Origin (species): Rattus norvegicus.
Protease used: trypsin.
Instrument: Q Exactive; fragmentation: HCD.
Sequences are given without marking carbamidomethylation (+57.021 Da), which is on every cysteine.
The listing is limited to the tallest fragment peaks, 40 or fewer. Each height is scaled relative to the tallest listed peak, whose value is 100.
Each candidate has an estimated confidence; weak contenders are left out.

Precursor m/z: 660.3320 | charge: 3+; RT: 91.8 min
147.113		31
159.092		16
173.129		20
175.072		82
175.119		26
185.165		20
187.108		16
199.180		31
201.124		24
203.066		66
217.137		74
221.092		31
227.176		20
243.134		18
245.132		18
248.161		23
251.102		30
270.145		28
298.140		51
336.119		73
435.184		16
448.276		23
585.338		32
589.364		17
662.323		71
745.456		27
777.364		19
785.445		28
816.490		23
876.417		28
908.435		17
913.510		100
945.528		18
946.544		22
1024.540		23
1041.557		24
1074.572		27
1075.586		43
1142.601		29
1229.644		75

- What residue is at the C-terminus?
  Lysine, written K.

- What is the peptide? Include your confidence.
  DSLDGYVSTQGASLHSLTK
Probability: 99%

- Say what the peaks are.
  y1 (147.113), int(SL-28) (173.129), a2 (175.072), int(VS) (187.108), int(SL) (201.124), b2 (203.066), int(GY) (221.092), y2 (248.161), b3-18 (298.140), int(DGY) (336.119), int(DGYV) (435.184), y4 (448.276), y5 (585.338), y7 (785.445), b18-17^2 (908.435), y9 (913.510), y10-17 (1024.540), y10 (1041.557), y11 (1142.601), y12 (1229.644)

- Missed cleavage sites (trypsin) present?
  Count: 0.

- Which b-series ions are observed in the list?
  b2.

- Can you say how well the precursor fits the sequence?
  The calculated m/z is 660.3287, so the error is +5.0 ppm.

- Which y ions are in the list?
  y1, y2, y4, y5, y7, y9, y10, y11 and y12.